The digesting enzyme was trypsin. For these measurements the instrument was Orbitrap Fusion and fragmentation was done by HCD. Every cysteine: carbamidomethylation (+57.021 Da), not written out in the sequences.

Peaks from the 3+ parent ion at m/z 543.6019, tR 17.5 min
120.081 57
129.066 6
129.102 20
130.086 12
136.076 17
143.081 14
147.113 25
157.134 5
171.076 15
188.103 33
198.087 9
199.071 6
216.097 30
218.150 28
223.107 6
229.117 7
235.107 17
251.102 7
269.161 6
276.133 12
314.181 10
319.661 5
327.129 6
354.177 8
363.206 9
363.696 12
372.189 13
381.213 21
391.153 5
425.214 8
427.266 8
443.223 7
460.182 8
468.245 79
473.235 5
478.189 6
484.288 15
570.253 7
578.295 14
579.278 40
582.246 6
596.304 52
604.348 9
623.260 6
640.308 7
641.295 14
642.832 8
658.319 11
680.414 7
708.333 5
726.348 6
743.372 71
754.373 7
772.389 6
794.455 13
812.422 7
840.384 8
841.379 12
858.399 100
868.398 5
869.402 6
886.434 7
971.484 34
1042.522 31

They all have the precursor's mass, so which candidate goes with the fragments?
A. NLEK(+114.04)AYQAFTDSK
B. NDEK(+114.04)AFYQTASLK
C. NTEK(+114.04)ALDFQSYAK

Pick C, NTEK(+114.04)ALDFQSYAK.

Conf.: very high
Interpreted peaks: 120.081 immonium F; 129.102 y1-H2O; 130.086 y1-NH3; 136.076 immonium Y; 147.113 y1; 188.103 a2; 198.087 b2-H2O; 199.071 b2-NH3; 216.097 b2; 218.150 y2; 223.107 int SY-CO; 229.117 int LD; 235.107 int YA; 251.102 int SY; 276.133 int FQ; 314.181 int K(+114.04)A; 327.129 b3-H2O; 363.206 y3-H2O; 372.189 y6^2; 381.213 y3; 425.214 int EK(+114.04)A-H2O; 427.266 int K(+114.04)AL; 443.223 int EK(+114.04)A; 468.245 y4; 473.235 int TEK(+114.04); 570.253 b4-NH3; 578.295 y5-H2O; 579.278 y5-NH3; 596.304 y5; 640.308 b5-H2O; 641.295 b5-NH3; 642.832 y10^2; 658.319 b5; 726.348 y6-NH3; 743.372 y6; 754.373 b6-NH3; 840.384 y7-H2O; 841.379 y7-NH3; 858.399 y7; 869.402 b7-NH3; 886.434 b7; 971.484 y8; 1042.522 y9